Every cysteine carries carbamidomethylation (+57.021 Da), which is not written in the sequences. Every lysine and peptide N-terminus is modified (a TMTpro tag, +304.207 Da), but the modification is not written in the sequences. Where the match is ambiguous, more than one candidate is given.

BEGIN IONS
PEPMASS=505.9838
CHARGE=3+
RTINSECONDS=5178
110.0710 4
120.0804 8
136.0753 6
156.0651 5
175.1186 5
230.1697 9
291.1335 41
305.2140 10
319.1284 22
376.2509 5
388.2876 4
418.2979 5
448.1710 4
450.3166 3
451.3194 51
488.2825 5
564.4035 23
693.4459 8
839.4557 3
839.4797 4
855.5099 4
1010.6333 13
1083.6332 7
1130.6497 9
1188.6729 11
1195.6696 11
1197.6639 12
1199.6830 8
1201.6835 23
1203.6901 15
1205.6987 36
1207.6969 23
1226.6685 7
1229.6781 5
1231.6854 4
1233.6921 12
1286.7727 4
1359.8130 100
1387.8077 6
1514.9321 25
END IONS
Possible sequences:
- AIQAELLK and a sodium ion in place of a proton (+21.982 Da), position not fixed by the fragments (40%)
- something unlisted (60%)
Precursor neutral mass: 1514.930 Da
Fragment matches: 451.32 (y1+) | 564.40 (y2+) | 305.21 (cleaved tag) | 376.25 (b1+) | 839.46 (b5+)

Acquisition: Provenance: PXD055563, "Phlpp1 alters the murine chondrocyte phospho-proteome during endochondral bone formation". Sample species: Mus musculus. Experimental condition: material: chondrocytes; extract: total protein (unenriched); fraction: 10. The digestion used trypsin. The data come from Orbitrap Fusion Lumos.